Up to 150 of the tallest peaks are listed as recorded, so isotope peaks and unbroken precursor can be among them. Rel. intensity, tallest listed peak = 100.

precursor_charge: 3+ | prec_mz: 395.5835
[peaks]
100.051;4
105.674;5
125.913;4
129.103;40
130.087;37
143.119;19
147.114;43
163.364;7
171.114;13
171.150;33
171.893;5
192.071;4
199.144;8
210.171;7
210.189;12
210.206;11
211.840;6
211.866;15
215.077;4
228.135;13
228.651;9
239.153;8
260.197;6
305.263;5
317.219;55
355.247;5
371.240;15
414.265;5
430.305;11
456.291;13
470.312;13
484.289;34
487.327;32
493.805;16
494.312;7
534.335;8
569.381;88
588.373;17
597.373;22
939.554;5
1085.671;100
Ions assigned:
- 147.114: y1
- 260.197: y2
- 317.219: y3
- 430.305: y4
- 487.327: y5
- 588.373: y6
- 493.805: y9^2
- 1085.671: y10
- 199.144: b2
- 355.247: b3
- 484.289: b4
- 597.373: b5
- 129.103: y1-H2O
- 130.087: y1-NH3
- 534.335: y10-H2O^2
- 171.150: a2
- 456.291: a4
- 569.381: a5
- 143.119: internal GL-CO
- 171.114: internal GL
- 228.135: internal GLG
Candidates, best first:
1. VVREITGLGLK - 99%
Calculated monoisotopic mass: 1183.7289 Da; Error: -0.2 ppm; Backbone bonds with an ion: 10 of 10; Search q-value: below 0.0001

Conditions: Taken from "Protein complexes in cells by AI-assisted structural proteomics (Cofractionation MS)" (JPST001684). Sample: Bacillus subtilis subsp. subtilis str. 168. Sample details: strain: 168. The proteins underwent trypsin digestion. Instrument | Q Exactive.